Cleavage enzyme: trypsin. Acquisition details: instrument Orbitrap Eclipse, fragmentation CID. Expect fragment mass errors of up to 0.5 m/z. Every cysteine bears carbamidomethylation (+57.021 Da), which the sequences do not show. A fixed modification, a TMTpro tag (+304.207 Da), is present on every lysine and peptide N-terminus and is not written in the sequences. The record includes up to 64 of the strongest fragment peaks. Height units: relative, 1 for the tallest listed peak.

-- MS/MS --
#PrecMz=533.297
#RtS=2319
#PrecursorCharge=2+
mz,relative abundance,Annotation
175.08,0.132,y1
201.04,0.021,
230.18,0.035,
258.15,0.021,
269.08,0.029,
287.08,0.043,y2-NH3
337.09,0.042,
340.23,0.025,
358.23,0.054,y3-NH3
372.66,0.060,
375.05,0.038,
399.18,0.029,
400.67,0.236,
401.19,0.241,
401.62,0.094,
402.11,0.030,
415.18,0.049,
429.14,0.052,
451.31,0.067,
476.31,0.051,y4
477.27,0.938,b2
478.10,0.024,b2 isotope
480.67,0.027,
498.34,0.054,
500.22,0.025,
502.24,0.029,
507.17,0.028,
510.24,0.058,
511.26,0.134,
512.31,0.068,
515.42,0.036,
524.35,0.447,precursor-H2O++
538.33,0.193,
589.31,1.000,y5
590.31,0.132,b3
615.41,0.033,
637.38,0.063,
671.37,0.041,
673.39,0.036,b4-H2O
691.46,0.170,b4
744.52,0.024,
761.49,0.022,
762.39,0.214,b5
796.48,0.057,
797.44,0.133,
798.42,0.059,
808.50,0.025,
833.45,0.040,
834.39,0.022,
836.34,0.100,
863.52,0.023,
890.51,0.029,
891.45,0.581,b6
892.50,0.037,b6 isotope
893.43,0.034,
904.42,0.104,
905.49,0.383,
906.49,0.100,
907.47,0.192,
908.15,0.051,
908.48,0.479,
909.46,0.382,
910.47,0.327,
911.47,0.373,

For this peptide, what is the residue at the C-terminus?
Arginine (R).

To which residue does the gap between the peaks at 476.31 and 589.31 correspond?
That is a gap of 113.00, so it matches leucine or isoleucine (L/I) (residue mass 113.08).

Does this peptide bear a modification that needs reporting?
None.

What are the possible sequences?
GDLTAER [near certain]